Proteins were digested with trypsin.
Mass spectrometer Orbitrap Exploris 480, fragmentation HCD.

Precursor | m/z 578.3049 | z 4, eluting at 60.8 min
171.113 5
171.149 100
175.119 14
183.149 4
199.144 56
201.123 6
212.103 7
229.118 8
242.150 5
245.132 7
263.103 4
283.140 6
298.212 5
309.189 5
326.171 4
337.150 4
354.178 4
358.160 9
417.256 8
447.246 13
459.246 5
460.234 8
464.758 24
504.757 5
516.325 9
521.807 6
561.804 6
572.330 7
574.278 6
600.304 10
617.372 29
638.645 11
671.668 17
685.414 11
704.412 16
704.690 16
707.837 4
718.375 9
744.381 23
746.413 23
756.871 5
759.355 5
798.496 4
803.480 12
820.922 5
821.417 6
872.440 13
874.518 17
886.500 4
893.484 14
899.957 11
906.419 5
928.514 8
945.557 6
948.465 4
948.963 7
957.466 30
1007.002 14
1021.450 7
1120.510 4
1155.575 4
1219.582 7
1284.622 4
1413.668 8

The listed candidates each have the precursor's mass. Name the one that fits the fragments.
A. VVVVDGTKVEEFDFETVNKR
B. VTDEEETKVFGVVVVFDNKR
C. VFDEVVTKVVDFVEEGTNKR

A, sequence VVVVDGTKVEEFDFETVNKR. Matched b and y ions stand at 23 for A, 3 for B and 2 for C.

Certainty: secure
Fragment ions: 171.149 -> a(2) | 175.119 -> y(1) | 199.144 -> b(2) | 201.123 -> TV internal | 229.118 -> VE internal | 263.103 -> FD internal | 298.212 -> b(3) | 309.189 -> y(5)++ | 358.160 -> VEE internal | 417.256 -> y(3) | 447.246 -> y(7)++ | 504.757 -> y(8)++ | 516.325 -> y(4) | 600.304 -> y(15)+++ | 617.372 -> y(5) | 638.645 -> y(16)+++ | 671.668 -> y(17)+++ | 704.690 -> y(18)+++ | 746.413 -> y(6) | 756.871 -> y(12)++ | 820.922 -> y(13)++ | 821.417 -> y(13)++ M+1 | 893.484 -> y(7) | 899.957 -> y(15)++ | 948.465 -> y(16)-H2O++ | 948.963 -> y(16)-H2O++ M+1 | 957.466 -> y(16)++ | 1007.002 -> y(17)++ | 1155.575 -> y(9) | 1284.622 -> y(10) | 1413.668 -> y(11)